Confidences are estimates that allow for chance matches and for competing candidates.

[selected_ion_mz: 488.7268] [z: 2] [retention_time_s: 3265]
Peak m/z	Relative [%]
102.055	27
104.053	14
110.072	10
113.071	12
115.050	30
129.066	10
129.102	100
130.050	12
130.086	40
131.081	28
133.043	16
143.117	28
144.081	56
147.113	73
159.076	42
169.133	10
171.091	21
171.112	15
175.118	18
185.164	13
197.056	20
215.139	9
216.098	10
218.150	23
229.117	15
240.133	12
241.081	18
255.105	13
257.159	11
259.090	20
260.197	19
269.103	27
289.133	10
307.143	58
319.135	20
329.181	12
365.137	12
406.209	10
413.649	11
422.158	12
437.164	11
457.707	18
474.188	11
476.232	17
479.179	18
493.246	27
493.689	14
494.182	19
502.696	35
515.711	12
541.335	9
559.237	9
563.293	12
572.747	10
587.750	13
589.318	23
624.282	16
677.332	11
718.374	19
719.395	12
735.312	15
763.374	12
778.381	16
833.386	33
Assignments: 147.113 (y1), 218.150 (y2), 476.232 (y4), 589.318 (y5), 130.050 (b1), 259.090 (b2), 129.102 (y1-18), 130.086 (y1-17), 329.181 (y3-18), 241.081 (b2-18), 102.055 (a1)
Sequences that fit: {"(+27.99)-TEELEEAK": "moderate, 80%", "T(+27.99)EELEEAK": "very weak, 5%"}
Precursor neutral mass: 975.439 Da

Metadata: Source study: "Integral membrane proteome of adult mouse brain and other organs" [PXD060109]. This sample is of Mus musculus origin. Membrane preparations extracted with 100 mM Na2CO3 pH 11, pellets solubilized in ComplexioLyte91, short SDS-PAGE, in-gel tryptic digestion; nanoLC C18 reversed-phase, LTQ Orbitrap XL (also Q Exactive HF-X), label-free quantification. Sample conditions: genotype: wild type; material: skeletal muscle; extract: integral membrane fraction (carbonate-extracted); time: adult. Digestion protease: trypsin.